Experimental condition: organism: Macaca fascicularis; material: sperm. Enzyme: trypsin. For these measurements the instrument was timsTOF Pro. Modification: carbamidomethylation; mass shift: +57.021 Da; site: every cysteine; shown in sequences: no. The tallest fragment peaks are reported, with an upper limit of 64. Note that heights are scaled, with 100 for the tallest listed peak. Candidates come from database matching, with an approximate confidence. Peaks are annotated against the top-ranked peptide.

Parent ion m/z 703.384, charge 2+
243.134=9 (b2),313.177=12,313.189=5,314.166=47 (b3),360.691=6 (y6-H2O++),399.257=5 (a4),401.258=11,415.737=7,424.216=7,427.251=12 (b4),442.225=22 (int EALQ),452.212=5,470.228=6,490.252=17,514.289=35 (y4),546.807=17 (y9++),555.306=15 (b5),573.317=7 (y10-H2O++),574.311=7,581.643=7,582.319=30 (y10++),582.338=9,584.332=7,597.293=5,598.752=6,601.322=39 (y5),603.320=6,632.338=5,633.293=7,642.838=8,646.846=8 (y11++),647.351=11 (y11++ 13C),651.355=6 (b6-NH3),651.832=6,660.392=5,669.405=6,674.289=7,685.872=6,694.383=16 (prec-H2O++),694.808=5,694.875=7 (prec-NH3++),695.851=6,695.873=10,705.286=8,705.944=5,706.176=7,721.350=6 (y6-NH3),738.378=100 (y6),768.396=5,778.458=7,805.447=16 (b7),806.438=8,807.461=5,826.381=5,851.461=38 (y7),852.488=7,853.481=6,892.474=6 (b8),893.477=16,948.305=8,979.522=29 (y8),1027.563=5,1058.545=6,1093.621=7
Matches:
* LEALQLHSPIER | 99%
Modifications: none | Molecular formula: C62H104N18O19 | Explained intensity: 62% | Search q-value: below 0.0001 | Measured neutral mass: 1404.753 Da